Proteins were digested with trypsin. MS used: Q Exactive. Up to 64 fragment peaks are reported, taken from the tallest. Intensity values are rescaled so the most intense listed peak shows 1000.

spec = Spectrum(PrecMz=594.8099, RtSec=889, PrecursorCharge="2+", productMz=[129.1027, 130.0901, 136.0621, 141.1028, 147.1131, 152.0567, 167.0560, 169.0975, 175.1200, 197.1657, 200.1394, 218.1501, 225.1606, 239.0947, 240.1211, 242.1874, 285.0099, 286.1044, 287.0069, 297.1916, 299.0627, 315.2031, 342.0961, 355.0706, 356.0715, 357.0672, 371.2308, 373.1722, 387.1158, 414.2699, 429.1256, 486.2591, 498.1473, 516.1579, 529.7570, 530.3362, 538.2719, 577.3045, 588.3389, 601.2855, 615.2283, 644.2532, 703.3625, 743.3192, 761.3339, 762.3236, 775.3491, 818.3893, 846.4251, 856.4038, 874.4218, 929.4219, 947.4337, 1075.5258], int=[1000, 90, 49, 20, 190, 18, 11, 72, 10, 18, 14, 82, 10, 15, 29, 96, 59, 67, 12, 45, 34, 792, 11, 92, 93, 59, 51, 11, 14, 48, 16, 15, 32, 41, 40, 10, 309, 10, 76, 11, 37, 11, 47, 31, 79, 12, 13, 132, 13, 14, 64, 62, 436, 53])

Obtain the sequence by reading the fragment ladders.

Neutral mass 1187.605 Da (precursor m/z 594.8099, 2+).

The y-ion series, read from the C-terminus, with a start of 19.018 (water plus a proton):
y1 147.1131: +128.0953 = K
y2 218.1501: +71.0370 = A
y3 315.2031: +97.0530 = P
y4 414.2699: +99.0668 = V
y6 588.3389: +174.0690 = a gap consistent with S + S
y7 703.3625: +115.0236 = D
y8 818.3893: +115.0268 = D
y9 947.4337: +129.0444 = E
y10 1075.5258: +128.0921 = K
End of the y ladder to MH+: 113.09 = L/I

b ladder from the N-terminus, baseline proton = 1.007:
b2 242.1874: +241.1801 = perhaps K + L/I (order unknown)
b3 371.2308: +129.0434 = E
b4 486.2591: +115.0283 = D
b5 601.2855: +115.0264 = D
b7 775.3491: +174.0636 = a gap consistent with S + S
b8 874.4218: +99.0727 = V
Delta (MH+ - H2O - last b): 296.18 = an unresolved gap

Together the steps give LKEDD(174.0636 Da)VPAK, with each open stretch written as its mass. L stands for leucine or isoleucine, which have the same mass.

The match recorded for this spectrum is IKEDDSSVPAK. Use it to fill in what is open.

SS accounts for the 174.0636 gap (calc. 174.064).
The peptide's calculated mass is 1187.603 Da.

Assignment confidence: firm
Matched peaks: y1-18 (129.1027), int PA-28 (141.1028), y1 (147.1131), int PA (169.0975), y2-18 (200.1394), y2 (218.1501), b2-17 (225.1606), b2 (242.1874), y3-18 (297.1916), y3 (315.2031), b3 (371.2308), int KED (373.1722), y4 (414.2699), b4 (486.2591), y10-17(2+) (529.7570), y10(2+) (538.2719), y6 (588.3389), b5 (601.2855), y7 (703.3625), b7 (775.3491), y8 (818.3893), a8 (846.4251), b8-18 (856.4038), b8 (874.4218), y9-18 (929.4219), y9 (947.4337), y10 (1075.5258)